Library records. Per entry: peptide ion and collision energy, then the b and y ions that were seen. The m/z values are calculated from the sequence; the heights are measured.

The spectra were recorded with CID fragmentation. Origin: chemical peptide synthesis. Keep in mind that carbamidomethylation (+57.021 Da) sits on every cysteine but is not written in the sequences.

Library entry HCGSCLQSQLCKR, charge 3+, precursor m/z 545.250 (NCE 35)
175.119	44 = y1,
178.063	1 = b3^2,
221.579	6 = b4^2,
232.126	6 = y3^2,
288.668	33 = y4^2,
298.097	136 = b2,
301.594	17 = b5^2,
303.214	31 = y2,
352.697	11 = y5^2,
355.118	9 = b3,
358.136	47 = b6^2,
396.213	77 = y6^2,
422.165	34 = b7^2,
442.150	44 = b4,
460.243	48 = y7^2,
463.245	127 = y3,
465.681	56 = b8^2,
516.785	62 = y8^2,
576.329	151 = y4,
586.253	30 = b10^2,
596.800	32 = y9^2,
602.181	237 = b5,
640.316	51 = y10^2,
666.268	14 = b11^2,
668.827	708 = y11^2,
704.387	92 = y5,
715.265	156 = b6,
730.316	19 = b12^2,
748.842	999 = y12^2,
791.419	308 = y6,
843.324	66 = b7,
919.478	62 = y7,
930.356	19 = b8,
1032.562	8 = y8,
1058.414	14 = b9,
1171.498	7 = b10,
1192.593	1 = y9,
1331.529	6 = b11

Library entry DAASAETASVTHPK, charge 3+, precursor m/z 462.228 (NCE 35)
147.113	4 = y1,
187.071	153 = b2,
191.116	1 = y3^2,
244.166	18 = y2,
258.108	49 = b3,
291.174	3 = y5^2,
334.690	9 = y6^2,
345.140	20 = b4,
370.208	11 = y7^2,
381.224	7 = y3,
416.178	7 = b5,
420.732	15 = y8^2,
482.272	23 = y4,
485.254	42 = y9^2,
520.772	99 = y10^2,
545.220	11 = b6,
564.288	461 = y11^2,
571.260	16 = b12^2,
581.341	9 = y5,
599.807	999 = y12^2,
619.786	17 = b13^2,
635.325	19 = y13^2,
646.268	3 = b7,
668.373	17 = y6,
717.305	2 = b8,
739.410	5 = y7,
804.337	1 = b9,
840.457	2 = y8,
903.405	1 = b10,
969.500	1 = y9,
1040.537	1 = y10,
1127.569	1 = y11

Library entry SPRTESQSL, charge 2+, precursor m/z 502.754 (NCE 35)
185.092	7 = b2,
219.134	502 = y2,
286.145	12 = b5^2,
341.193	98 = b3,
347.193	50 = y3,
393.691	111 = b7^2,
410.712	76 = y7^2,
434.225	69 = y4,
437.207	950 = b8^2,
442.241	24 = b4,
459.238	23 = y8^2,
563.267	12 = y5,
571.283	212 = b5,
658.315	146 = b6,
664.315	57 = y6,
786.374	999 = b7,
820.416	21 = y7,
873.406	211 = b8

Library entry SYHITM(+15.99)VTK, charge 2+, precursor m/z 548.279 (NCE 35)
248.160	26 = y2,
251.103	35 = b2,
251.126	35 = b4^2,
301.650	1 = b5^2,
347.229	12 = y3,
354.702	1 = y6^2,
375.168	2 = b6^2,
388.162	178 = b3,
423.231	999 = y7^2,
424.702	30 = b7^2,
475.226	12 = b8^2,
494.264	28 = y4,
501.246	88 = b4,
504.763	41 = y8^2,
595.312	215 = y5,
602.293	21 = b5,
708.396	291 = y6,
749.329	13 = b6,
845.455	102 = y7,
848.397	46 = b7,
949.445	44 = b8

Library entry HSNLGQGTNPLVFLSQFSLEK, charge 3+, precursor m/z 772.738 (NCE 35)
225.098	6 = b2,
255.127	9 = b5^2,
276.155	58 = y2,
312.174	1 = y5^2,
339.141	9 = b3,
347.667	7 = b7^2,
376.203	9 = y6^2,
389.239	190 = y3,
398.191	5 = b8^2,
452.225	29 = b4,
455.212	32 = b9^2,
476.261	497 = y8^2,
476.271	497 = y4,
503.739	149 = b10^2,
509.247	16 = b5,
549.795	84 = y9^2,
560.281	207 = b11^2,
599.329	28 = y10^2,
609.815	520 = b12^2,
623.340	326 = y5,
637.305	148 = b6,
683.349	568 = b13^2,
694.327	36 = b7,
704.398	169 = y12^2,
739.891	808 = b14^2,
751.398	352 = y6,
761.419	178 = y13^2,
783.407	35 = b15^2,
795.374	58 = b8,
811.943	13 = y14^2,
838.430	943 = y7,
840.454	50 = y15^2,
847.436	155 = b16^2,
904.483	14 = y16^2,
909.417	211 = b9,
920.971	999 = b17^2,
932.994	11 = y17^2,
951.515	253 = y8,
964.487	361 = b18^2,
989.536	9 = y18^2,
1021.029	221 = b19^2,
1046.557	4 = y19^2,
1085.550	565 = b20^2,
1098.583	559 = y9,
1119.554	92 = b11,
1197.651	142 = y10,
1218.623	164 = b12,
1310.735	8 = y11,
1365.691	36 = b13,
1407.788	27 = y12,
1478.775	16 = b14,
1521.831	3 = y13,
1565.807	1 = b15,
1693.866	2 = b16